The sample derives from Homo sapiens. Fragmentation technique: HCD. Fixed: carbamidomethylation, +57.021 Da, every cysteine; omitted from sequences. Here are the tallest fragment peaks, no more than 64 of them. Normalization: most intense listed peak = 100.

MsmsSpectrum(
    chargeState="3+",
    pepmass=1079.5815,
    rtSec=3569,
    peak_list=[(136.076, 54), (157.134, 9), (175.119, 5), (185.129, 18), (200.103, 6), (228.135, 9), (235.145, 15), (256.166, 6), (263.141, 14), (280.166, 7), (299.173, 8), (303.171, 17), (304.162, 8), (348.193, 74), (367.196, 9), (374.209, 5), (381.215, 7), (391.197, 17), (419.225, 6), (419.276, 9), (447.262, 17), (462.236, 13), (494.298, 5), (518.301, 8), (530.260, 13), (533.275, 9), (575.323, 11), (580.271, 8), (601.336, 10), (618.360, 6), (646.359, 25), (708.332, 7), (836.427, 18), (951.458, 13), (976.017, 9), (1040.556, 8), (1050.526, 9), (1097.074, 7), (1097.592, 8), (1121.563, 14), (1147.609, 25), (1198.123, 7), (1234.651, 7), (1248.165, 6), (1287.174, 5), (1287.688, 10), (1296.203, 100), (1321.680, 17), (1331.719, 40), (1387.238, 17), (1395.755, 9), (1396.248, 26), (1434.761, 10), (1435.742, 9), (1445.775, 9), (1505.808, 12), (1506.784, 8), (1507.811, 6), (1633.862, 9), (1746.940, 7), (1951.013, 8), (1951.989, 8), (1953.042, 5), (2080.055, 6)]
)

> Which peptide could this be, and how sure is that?
ALYVQAPTVTIEGFLQALSLAVDKQFEER
Reliability: very high

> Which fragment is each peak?
136.076 is imm(Y), 157.134 is a2, 175.119 is y1, 185.129 is b2, 200.103 is internal QA, 228.135 is internal VQ, 235.145 is internal YV-CO, 263.141 is internal YV, 299.173 is internal VQA, 304.162 is y2, 348.193 is b3, 391.197 is internal YVQ, 447.262 is b4, 462.236 is internal YVQA, 533.275 is internal KQFE, 575.323 is b5, 580.271 is y4, 618.360 is a6, 646.359 is b6, 708.332 is y5, 836.427 is y6, 951.458 is y7, 976.017 is y17^2, 1040.556 is y18^2, 1050.526 is y8, 1097.074 is y19^2, 1121.563 is y9, 1147.609 is y20^2, 1234.651 is y10, 1287.174 is y23-H2O^2, 1287.688 is y23-NH3^2, 1296.203 is y23^2, 1321.680 is y11, 1331.719 is y24^2, 1387.238 is y25-NH3^2, 1395.755 is y25^2, 1396.248 is y25^2 M+1, 1434.761 is y12, 1505.808 is y13, 1633.862 is y14, 1746.940 is y15, 1951.013 is y17, 2080.055 is y18

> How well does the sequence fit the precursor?
Theory gives m/z 1079.5782; the error is then +3.0 ppm.

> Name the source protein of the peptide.
Pachytene checkpoint protein 2 homolog (TRIP13, Q15645), residues 397 to 425.